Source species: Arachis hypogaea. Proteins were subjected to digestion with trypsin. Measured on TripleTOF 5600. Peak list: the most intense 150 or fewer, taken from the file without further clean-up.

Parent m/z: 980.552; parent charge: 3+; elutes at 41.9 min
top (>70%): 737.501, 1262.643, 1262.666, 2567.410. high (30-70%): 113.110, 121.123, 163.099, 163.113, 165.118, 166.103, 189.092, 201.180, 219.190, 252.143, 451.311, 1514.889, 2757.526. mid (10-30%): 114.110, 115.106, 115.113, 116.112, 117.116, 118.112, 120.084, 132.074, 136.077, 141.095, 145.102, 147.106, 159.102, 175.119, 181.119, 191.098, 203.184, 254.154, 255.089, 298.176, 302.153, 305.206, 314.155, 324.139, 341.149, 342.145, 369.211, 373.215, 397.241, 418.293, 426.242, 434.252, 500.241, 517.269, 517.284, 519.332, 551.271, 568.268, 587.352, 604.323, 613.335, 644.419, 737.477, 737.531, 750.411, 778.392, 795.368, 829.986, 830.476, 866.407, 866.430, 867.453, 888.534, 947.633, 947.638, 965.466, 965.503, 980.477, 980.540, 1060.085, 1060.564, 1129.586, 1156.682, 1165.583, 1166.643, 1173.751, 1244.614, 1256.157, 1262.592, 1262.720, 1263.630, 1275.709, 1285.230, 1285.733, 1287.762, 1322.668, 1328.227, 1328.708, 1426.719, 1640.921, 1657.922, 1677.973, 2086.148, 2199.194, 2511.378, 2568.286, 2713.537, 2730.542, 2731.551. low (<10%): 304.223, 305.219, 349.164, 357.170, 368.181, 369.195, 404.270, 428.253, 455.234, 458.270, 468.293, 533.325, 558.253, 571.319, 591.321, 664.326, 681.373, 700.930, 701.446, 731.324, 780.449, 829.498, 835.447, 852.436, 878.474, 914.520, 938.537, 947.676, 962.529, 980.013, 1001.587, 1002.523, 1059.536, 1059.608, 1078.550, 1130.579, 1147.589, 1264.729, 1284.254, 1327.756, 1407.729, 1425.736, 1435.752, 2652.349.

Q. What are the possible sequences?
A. [+304.2054]-K[+304.2054]PLPENLNYPSLVAMFPASSR - almost certain, 99%

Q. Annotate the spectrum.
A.
reporter	113.11
reporter	114.11
reporter	115.11
reporter	115.11
reporter	116.11
reporter	117.12
reporter	118.11
reporter	121.12
immonium Y	136.08
y1	175.12
int(PSL)	298.18
int(VAM)	302.15
int(PSLV)	397.24
y5-NH3	500.24
y5	517.27
int(PENLN)	568.27
b7 2+	700.93
b1	737.50
y7	795.37
b9-H2O 2+	830.48
y8	866.43
b3	947.64
y9	965.50
precursor 3+	980.54
y10-H2O	1060.56
y10	1078.55
y11-H2O	1147.59
y11	1165.58
b5	1173.75
y12	1262.67
b6	1287.76
y13-H2O	1407.73
y13	1425.74
b8	1514.89
b9	1677.97

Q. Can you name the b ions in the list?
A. b1, b3, b5, b6, b7, b8 and b9.

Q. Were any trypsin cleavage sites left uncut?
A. No site was missed.